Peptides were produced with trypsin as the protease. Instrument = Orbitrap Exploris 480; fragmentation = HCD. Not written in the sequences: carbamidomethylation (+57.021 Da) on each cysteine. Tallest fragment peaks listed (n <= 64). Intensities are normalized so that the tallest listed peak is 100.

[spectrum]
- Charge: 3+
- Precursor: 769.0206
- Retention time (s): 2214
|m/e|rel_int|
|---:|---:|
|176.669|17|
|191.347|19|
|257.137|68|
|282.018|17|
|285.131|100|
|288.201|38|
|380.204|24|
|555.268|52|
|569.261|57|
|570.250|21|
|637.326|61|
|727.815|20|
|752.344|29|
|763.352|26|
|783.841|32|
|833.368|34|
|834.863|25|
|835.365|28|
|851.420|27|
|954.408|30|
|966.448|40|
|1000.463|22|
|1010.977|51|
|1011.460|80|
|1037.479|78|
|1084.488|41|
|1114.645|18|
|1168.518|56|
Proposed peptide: HFLNQVCTHMADVDYGEIR
Posterior probability: 99%
Formula: C99H149N29O31S2
Calculated mass: 2304.0416 Da
Mass error: -0.7 ppm
Bond coverage: 13 of 18
Precursor neutral mass: 2304.040 Da
Order taken from the database: N4-Q5, C7-T8, Y15-E17, I18-R19
Assigned peaks: 257.137 -> a2, 285.131 -> b2, 288.201 -> y2, 380.204 -> b3-H2O, 569.261 -> b9++, 637.326 -> y5, 727.815 -> b12++, 752.344 -> y6, 763.352 -> precursor-NH3+++, 783.841 -> y13++, 833.368 -> y14++, 834.863 -> b14++, 835.365 -> b14++ M+1, 851.420 -> y7, 954.408 -> y16++, 966.448 -> y8, 1000.463 -> b8, 1010.977 -> y17++, 1037.479 -> y9, 1084.488 -> y18++, 1168.518 -> y10